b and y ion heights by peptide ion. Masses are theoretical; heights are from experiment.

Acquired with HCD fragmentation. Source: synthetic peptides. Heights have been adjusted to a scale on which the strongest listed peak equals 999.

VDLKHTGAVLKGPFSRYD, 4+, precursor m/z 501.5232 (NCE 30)
134.045 90 y1
215.103 250 b2
297.108 10 y2
297.174 20 b5 2+
328.187 20 b3
347.698 30 b6 2+
376.208 30 b7 2+
392.685 260 y6 2+
407.243 10 b12 3+
411.727 60 b8 2+
421.196 140 y7 2+
439.594 10 b13 3+
453.209 20 y3
461.261 50 b9 2+
470.917 40 y13 3+
485.243 200 y8 2+
516.604 210 y14 3+
517.803 20 b10 2+
540.241 140 y4
541.785 130 y9 2+
559.302 180 y15 3+
581.851 10 b11 2+
591.319 260 y10 2+
593.341 40 b5
596.997 420 y16 3+
610.362 30 b12 2+
626.838 100 y11 2+
635.339 999 y17 3+
655.349 250 y12 2+
687.310 160 y5
694.388 30 b6
705.872 210 y13 2+
774.402 320 y14 2+
784.362 230 y6
822.447 80 b8
838.449 40 y15 2+
841.384 599 y7
921.515 20 b9
935.520 80 b17 2+
969.479 90 y8
1034.599 20 b10
1082.563 20 y9

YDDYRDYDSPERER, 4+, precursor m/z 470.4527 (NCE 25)
279.098 40 b2
387.199 250 y6 2+
394.124 30 b3
441.541 20 y10 3+
444.712 40 y7 2+
495.895 320 y11 3+
526.244 30 y8 2+
534.238 380 y12 3+
572.580 999 y13 3+
583.757 10 y9 2+
713.289 20 b5
828.316 20 b6

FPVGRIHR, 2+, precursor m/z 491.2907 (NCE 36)
175.119 999 y1
245.128 180 b2
312.178 40 y2
344.197 30 b3
417.756 529 y7 2+
425.262 90 y3
557.319 60 b5
638.385 60 y5
670.404 40 b6
737.453 50 y6
807.462 290 b7

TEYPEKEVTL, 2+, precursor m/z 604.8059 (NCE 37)
132.102 140 y1
231.098 999 b2
233.150 230 y2
394.161 40 b3
408.229 130 y7 2+
489.761 10 y8 2+
589.356 100 y5
718.398 100 y6
748.351 20 b6
815.451 230 y7
877.394 90 b7
976.462 40 b8
978.514 60 y8

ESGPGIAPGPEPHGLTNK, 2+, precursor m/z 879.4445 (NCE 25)
362.203 49 y3
532.309 73 y5
541.262 195 b6
573.799 49 y11 2+
609.317 73 y12 2+
612.299 317 b7
742.896 171 y15 2+
766.421 146 y7
771.407 171 y16 2+
814.923 24 y17 2+
992.468 49 b11
1049.537 73 y10
1146.590 999 y11
1217.627 439 y12